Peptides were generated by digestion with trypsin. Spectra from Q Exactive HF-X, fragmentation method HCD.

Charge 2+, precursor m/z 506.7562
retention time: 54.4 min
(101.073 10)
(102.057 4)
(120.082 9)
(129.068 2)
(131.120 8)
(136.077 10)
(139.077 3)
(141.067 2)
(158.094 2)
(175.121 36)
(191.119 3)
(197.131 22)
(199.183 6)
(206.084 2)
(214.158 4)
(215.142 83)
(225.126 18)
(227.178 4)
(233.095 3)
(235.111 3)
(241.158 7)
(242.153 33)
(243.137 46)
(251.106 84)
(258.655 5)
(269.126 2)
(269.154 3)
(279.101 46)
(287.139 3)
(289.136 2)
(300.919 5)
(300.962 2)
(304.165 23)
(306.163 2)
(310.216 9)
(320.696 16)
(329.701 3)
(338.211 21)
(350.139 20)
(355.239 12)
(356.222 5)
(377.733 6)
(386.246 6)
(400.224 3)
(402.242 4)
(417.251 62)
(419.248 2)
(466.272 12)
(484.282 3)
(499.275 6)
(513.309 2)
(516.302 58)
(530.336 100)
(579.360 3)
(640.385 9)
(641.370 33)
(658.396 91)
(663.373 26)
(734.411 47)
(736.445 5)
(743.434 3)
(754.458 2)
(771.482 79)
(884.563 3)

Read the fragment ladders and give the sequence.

The precursor is at m/z 506.7562, its charge is 2+, and its neutral mass is 1011.498 Da.

We read the y series from the C-terminus, starting from water plus a proton (19.018):
y1 175.121: +156.103 = R
y2 306.163: +131.042 = M
y3 419.248: +113.085 = L/I
y4 516.302: +97.054 = P
y5 663.373: +147.071 = F
y6 734.411: +71.038 = A
Remainder from the last y ion to MH+: 278.09 = perhaps D + Y, or F + M, or M + M(+15.99) (order unknown)

b ladder, starting at 1.007 for a proton, read from the N-terminus:
b2 279.101: +278.094 = perhaps D + Y, or F + M, or M + M(+15.99) (order unknown)
b3 350.139: +71.038 = A

These steps get as far as <278.094>AFPLMR, leaving the gaps open. Mass does not tell L from I, so L stands for either.

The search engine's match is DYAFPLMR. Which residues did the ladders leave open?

278.094 Da is DY, whose residues add up to 278.090.
The whole peptide comes to 1011.485 Da, against 1011.498 measured.

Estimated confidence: 99%
Annotation:
175.12	y1
306.16	y2
419.25	y3
516.30	y4
258.66	y4^2
663.37	y5
734.41	y6
279.10	b2
350.14	b3
158.09	y1-NH3
289.14	y2-NH3
499.28	y4-NH3
251.11	a2
120.08	imm(F)
136.08	imm(Y)
Likely co-fragmented peptide: ELLQILER (2+), giving b2 243.14, y2 304.17, b3 356.22, y3 417.25, b4 484.28, y4 530.34, y5 658.40, y6 771.48, y7 884.56